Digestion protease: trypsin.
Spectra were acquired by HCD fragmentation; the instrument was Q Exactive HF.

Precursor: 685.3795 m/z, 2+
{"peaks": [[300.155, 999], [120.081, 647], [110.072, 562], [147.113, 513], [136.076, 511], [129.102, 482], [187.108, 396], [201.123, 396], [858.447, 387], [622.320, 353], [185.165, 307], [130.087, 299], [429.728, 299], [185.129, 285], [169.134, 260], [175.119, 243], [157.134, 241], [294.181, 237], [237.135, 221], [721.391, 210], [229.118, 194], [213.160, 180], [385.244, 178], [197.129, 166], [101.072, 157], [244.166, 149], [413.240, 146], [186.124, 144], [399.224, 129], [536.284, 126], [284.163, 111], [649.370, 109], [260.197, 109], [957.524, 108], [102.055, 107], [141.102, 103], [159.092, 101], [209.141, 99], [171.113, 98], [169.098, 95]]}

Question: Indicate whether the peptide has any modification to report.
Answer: Modifications to report: none.

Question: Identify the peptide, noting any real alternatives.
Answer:
- IADLVHVAEQFK (confidence 0.99)

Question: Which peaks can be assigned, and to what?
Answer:
immonium Q: 101.07
immonium E: 102.06
immonium H: 110.07
immonium F: 120.08
y1-18: 129.10
y1-17: 130.09
y1: 147.11
a2: 157.13
int VA: 171.11
b2: 185.13
int LV-28: 185.17
int DL-28: 201.12
int VH-28: 209.14
int LV: 213.16
int DL: 229.12
int VH: 237.14
y2: 294.18
b3: 300.16
a4: 385.24
int ADLV: 399.22
b4: 413.24
y7^2: 429.73
y5: 622.32
b6: 649.37
y6: 721.39
y7: 858.45
y8: 957.52

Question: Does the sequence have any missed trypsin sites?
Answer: The peptide contains none.